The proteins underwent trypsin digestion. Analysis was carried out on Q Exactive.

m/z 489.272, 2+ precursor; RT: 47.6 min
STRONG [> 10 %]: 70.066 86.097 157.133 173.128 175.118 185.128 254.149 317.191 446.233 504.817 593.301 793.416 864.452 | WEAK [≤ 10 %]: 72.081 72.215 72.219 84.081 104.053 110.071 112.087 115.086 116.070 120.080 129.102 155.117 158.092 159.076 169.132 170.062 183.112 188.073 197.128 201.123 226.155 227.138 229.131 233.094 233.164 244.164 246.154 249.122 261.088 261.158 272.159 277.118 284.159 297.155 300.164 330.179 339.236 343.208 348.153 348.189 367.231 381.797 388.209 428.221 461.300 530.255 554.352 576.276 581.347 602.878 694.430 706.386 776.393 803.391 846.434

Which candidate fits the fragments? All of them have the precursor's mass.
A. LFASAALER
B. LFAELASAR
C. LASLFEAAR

C; LASLFEAAR. Matched b and y ions by option: 3 for A, 4 for B and 11 for C.

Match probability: 99%
Peak assignments:
175.118,y1
246.154,y2
317.191,y3
446.233,y4
593.301,y5
297.155,y5²⁺
706.386,y6
793.416,y7
864.452,y8
185.128,b2
272.159,b3
158.092,y1-NH3
229.131,y2-NH3
300.164,y3-NH3
428.221,y4-H2O
576.276,y5-NH3
776.393,y7-NH3
388.209,y7-H2O²⁺
254.149,b3-H2O
367.231,b4-H2O
157.133,a2
244.164,a3
159.076,int(AS)
173.128,int(SL-CO)
183.112,int(SL-H2O)
201.123,int(SL)
233.164,int(LF-CO)
249.122,int(FE-CO)
261.158,int(LF)
277.118,int(FE)
330.179,int(SLF-H2O)
348.153,int(FEA)
348.189,int(SLF)
86.097,imm L/I
112.087,imm R-NH3
120.080,imm F